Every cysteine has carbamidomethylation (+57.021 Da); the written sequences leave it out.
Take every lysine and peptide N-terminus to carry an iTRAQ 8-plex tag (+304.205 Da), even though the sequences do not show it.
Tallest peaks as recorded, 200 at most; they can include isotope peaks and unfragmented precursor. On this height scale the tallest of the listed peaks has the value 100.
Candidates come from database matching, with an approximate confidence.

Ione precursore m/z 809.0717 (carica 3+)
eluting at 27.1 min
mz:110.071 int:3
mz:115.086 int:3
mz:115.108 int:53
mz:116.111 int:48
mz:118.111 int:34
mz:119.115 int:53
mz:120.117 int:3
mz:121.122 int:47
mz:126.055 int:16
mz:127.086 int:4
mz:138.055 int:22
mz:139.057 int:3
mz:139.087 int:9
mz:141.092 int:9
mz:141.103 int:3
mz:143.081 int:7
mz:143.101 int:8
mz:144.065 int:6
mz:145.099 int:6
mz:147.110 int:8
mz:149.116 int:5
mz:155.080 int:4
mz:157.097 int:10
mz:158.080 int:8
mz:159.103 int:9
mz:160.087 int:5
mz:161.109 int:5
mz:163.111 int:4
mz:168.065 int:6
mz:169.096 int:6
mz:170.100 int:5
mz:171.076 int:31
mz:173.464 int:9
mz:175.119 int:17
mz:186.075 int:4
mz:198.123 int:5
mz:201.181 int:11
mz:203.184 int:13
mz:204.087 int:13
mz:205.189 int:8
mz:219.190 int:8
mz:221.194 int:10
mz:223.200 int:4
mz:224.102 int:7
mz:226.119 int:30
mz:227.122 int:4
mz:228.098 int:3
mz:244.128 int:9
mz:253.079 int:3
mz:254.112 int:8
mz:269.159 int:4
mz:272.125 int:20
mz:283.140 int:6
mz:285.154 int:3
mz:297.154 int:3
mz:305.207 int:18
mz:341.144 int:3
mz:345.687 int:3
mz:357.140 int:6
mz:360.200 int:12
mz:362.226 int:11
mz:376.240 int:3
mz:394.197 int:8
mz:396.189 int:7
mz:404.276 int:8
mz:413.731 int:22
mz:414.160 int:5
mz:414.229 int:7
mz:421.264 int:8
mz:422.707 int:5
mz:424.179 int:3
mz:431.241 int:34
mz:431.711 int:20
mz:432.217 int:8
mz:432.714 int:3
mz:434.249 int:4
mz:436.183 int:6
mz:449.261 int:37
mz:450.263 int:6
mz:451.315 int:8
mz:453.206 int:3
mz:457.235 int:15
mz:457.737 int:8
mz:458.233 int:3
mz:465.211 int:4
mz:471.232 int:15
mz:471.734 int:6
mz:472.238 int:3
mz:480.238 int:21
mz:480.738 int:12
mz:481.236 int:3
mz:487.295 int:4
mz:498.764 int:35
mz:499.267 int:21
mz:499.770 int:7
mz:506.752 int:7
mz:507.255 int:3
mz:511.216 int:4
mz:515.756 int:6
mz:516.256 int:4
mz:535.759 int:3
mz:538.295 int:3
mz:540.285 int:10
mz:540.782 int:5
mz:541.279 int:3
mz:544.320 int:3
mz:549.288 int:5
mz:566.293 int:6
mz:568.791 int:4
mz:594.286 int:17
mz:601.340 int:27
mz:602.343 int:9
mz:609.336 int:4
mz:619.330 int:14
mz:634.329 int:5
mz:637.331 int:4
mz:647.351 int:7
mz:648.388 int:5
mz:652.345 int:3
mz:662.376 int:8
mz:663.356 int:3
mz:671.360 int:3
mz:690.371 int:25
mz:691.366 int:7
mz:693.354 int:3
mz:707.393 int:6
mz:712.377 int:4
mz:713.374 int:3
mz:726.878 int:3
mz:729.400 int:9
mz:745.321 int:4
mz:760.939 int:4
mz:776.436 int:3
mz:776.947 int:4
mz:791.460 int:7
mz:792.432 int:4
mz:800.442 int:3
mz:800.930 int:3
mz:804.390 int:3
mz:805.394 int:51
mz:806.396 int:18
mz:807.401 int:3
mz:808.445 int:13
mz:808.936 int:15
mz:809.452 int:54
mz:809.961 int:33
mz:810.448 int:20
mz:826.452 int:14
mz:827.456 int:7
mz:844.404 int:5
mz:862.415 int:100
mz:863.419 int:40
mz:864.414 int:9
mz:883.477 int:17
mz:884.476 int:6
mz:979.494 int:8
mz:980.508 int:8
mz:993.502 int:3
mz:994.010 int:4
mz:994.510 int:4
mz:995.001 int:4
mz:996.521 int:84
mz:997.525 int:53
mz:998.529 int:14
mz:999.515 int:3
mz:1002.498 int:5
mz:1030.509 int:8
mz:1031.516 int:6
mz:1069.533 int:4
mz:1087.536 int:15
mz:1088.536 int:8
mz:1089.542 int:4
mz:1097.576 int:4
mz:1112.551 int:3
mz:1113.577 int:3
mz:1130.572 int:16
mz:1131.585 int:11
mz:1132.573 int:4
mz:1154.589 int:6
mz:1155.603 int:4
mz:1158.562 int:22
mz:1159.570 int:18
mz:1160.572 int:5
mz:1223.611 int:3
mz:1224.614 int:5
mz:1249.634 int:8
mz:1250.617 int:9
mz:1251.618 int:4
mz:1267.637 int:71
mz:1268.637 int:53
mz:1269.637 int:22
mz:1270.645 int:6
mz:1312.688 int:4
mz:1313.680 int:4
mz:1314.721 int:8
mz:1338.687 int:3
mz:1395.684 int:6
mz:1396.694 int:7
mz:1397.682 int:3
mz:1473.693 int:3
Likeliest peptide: GSP[Oxidation]GADGPAGAP[Oxidation]GTP[Oxidation]GPQGIAGQR (75%)
Fragment ions: reporter ion (115.108); reporter ion (116.111); reporter ion (118.111); reporter ion (119.115); reporter ion (120.117); reporter ion (121.122); int. GP-CO (127.086); int. PA-CO (141.103); int. P[Oxidation]G-CO (143.081); int. GP (155.080); int. PA (169.096); int. P[Oxidation]G (171.076); y1 (175.119); int. PQ-CO (198.123); int. PQ (226.119); int. PQ 13C (227.122); int. P[Oxidation]GT-H2O (254.112); int. P[Oxidation]GT (272.125); int. GPQ (283.140); int. PAGA (297.154); int. ADGP (341.144); int. P[Oxidation]GAD (357.140); y3 (360.200); b1 (362.226); int. P[Oxidation]GPQ (396.189); y8++ (413.731); int. P[Oxidation]GADG (414.160); a2 (421.264); y4 (431.241); b2 (449.261); b2 13C (450.263); int. P[Oxidation]GPQG (453.206); y10++ (498.764); y10++ 13C (499.267); y10++ 13C2 (499.770); int. P[Oxidation]GADGP (511.216); y11-H2O++ (540.285); y11-H2O++ 13C (540.782); y11-H2O++ 13C2 (541.279); y5 (544.320); y11++ (549.288); int. P[Oxidation]GPQGI (566.293); y12-H2O++ (568.791); y6 (601.340); y6 13C (602.343); b4 (619.330); y13++ (634.329); a5 (662.376); b5 (690.371); y7-NH3 (712.377); y7 (729.400); b6 (805.394); b6 13C (806.396); b6 13C2 (807.401); y8 (826.452); y8 13C (827.456); b7-H2O (844.404); b7 (862.415); b7 13C (863.419); y9 (883.477); y9 13C (884.476); y10-NH3 (979.494); y10 (996.521); y10 13C (997.525); y10 13C2 (998.529); b9 (1030.509); b9 13C (1031.516); b10-H2O (1069.533); b10 (1087.536); b10 13C (1088.536); b10 13C2 (1089.542); y11 (1097.576); a11 (1130.572); a11 13C (1131.585); y12 (1154.589); y12 13C (1155.603); b11 (1158.562); b11 13C (1159.570); b11 13C2 (1160.572); y13-H2O (1249.634); y13-NH3 (1250.617); y13-NH3 13C (1251.618); y13 (1267.637); y13 13C (1268.637); y13 13C2 (1269.637); y13 13C3 (1270.645); y14 (1338.687); y15 (1395.684); y15 13C (1396.694)

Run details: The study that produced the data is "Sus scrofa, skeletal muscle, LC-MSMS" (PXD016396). The sample was obtained from Sus scrofa domesticus. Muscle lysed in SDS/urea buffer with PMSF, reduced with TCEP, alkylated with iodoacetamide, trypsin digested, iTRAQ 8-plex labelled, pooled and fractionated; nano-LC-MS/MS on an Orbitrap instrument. Recorded for this sample: run type: fraction series; strain: Duroc x Landrace x Large White crossbred; material: longissimus dorsi skeletal muscle; multiplexed diets: control (1.31% lysine), lysine deficiency (0.83% lysine), lysine rescue, pooled reference; fraction: 10. Digestion was done with trypsin. How were the spectra acquired? On Orbitrap Fusion, using HCD.